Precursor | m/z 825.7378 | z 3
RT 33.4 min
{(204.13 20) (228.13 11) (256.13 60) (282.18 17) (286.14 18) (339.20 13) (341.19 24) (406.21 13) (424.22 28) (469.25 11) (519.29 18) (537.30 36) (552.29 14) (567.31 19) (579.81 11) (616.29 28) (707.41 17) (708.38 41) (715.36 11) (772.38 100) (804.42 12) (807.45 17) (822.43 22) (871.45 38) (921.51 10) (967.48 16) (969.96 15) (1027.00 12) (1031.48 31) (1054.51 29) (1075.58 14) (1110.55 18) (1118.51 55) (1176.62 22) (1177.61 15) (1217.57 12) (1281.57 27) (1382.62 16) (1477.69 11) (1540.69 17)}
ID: PGTPAIGIDLGTTYSC[+57.0215]VGVM[+15.9949]QHGK (prob. 0.99)
PTMs: carbamidomethylation on C16 and oxidation on M20 | Elemental formula: C106H171N29O35S2 | Share of listed intensity explained: 94% | Backbone bonds with an ion: 17 of 23 | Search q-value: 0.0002 | Observed mass: 2474.192 Da
What each peak is: 204.13: y_2 | 228.13: a_3 | 256.13: b_3 | 282.18: int(PAI) | 286.14: int(GID) | 339.20: int(PAIG) | 341.19: y_3 | 406.21: b_5-H2O | 424.22: b_5 | 469.25: y_4 | 519.29: b_6-H2O | 537.30: b_6 | 552.29: y_5-CH4SO | 567.31: int(PAIGID) | 616.29: y_5 | 707.41: b_8 | 708.38: y_7-CH4SO | 715.36: y_6 | 772.38: y_7 | 804.42: b_9-H2O | 807.45: y_8-CH4SO | 822.43: b_9 | 871.45: y_8 | 967.48: y_9-CH4SO | 969.96: y_18^2 | 1031.48: y_9 | 1054.51: y_10-CH4SO | 1075.58: b_12-H2O | 1110.55: y_21^2 | 1118.51: y_10 | 1176.62: b_13-H2O | 1217.57: y_11-CH4SO | 1281.57: y_11 | 1382.62: y_12 | 1540.69: y_14

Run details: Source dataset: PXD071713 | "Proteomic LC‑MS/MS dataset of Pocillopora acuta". Sample from Pocillopora acuta. Sample conditions: material: whole larvae (pool of 10); time: stage 4 settler. Protease for the digest: trypsin. Fragmentation was carried out by HCD, with Q Exactive HF as the instrument.